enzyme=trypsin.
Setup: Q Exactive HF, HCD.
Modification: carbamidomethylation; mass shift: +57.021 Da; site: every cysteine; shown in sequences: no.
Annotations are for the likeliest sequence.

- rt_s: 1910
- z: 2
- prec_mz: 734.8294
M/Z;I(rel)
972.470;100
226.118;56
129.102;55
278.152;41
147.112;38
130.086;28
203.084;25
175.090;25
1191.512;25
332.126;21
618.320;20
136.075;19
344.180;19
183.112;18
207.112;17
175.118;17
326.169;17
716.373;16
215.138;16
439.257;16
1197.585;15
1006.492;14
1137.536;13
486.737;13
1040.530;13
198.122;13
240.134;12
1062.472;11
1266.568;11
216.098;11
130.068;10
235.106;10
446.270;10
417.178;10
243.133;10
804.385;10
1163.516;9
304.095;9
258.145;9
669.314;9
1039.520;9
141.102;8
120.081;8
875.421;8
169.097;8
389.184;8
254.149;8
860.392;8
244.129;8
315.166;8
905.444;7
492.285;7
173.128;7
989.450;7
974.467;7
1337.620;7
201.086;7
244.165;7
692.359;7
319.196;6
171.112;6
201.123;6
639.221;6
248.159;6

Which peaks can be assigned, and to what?
147.112,y1
278.152,y2
905.444,y7
1006.492,y8
1137.536,y9
1266.568,y10
1337.620,y11
669.314,y11++
203.084,b2
332.126,b3
1062.472,b9
1191.512,b10
129.102,y1-H2O
130.086,y1-NH3
389.184,y3-H2O
175.090,a2
1163.516,a10

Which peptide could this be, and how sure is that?
#1 MAEMTNRVEEMK: 99%

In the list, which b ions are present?
b2, b3, b9 and b10.

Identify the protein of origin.
GA-binding protein subunit beta-2 (Gabpb2, P81069), residues 302 to 313.